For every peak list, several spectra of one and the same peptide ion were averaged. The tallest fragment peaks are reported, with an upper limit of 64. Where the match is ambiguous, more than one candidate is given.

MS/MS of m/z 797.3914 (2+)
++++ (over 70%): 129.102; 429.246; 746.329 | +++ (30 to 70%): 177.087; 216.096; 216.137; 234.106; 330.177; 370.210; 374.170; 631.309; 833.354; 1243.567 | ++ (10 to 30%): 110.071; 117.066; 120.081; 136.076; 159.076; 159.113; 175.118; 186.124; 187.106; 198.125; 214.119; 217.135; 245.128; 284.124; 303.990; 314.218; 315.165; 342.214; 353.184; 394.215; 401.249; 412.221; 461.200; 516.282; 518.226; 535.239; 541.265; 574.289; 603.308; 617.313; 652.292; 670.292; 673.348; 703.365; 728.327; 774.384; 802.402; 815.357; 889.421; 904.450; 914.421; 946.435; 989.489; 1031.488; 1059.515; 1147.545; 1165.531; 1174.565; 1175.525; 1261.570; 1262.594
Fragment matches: y2 +SA = 177.087; y3 +G = 234.106; y6 +DSV = 535.239; y12 = 1165.531; b2 +SK = 216.137; b3 +N = 330.177; b4 +V = 429.246; b6 +PF = 673.348; b7 +E = 802.402; b8 +S = 889.421; b9 +G = 946.435; b10 +I = 1059.515; b11 +D = 1174.565; b12 +S = 1261.570; b12++ = 631.309; y2-H2O = 159.076; y3-H2O = 216.096; y4-H2O = 315.165; y9-H2O = 774.384; y12-H2O = 1147.545; b2-H2O = 198.125; b4-NH3 = 412.221; b12-H2O = 1243.567; a4 = 401.249; int(SV-CO) = 159.113; int(NV-CO) = 186.124; int(SV) = 187.106; int(NV) = 214.119; int(PF-CO) = 217.135; int(PF) = 245.128; int(KNV) = 342.214; int(PFE) = 374.170; int(PFES) = 461.200; int(PFESG) = 518.226; immonium F = 120.081; b12 isotope = 1262.594
Putative IDs:
1. SKNVPFESGIDSVGSA (99%)
Formula: C68H108N18O26
Matched intensity: 62%
Cleavages seen: 12 of 15
Protein: NADH-quinone oxidoreductase subunit A (nuoA, P0AFC3)
Protein positions: 45-60
Protein's organism: Escherichia coli

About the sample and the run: Sample from Escherichia coli. Frag. method: HCD.